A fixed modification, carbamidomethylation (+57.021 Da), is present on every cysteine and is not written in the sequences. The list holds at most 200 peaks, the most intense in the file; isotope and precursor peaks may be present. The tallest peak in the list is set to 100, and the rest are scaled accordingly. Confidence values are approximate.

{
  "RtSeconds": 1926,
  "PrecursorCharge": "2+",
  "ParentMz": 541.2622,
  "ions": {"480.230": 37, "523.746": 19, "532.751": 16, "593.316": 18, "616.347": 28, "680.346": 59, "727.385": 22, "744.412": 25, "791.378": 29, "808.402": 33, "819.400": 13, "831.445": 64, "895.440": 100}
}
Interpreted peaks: y3 at 480.230 | y4 at 593.316 | y5 at 680.346 | y6 at 808.402 | y7 at 895.440 | y5-CH4SO at 616.347 | y6-CH4SO at 744.412 | y6-NH3 at 791.378 | y7-CH4SO at 831.445 | prec-NH3++ at 532.751
Interpretation: WSQSLM[Oxidation]WK
Confidence: very high
PTMs: oxidation on M6
Share of listed intensity explained: 88%

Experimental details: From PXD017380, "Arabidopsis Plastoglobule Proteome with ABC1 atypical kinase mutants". The specimen is from Arabidopsis thaliana. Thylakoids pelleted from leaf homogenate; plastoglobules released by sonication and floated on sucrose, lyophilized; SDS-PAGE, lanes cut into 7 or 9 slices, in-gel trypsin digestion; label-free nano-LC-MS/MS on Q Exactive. Peptides were produced with trypsin as the protease. The instrument in this experiment was Q Exactive.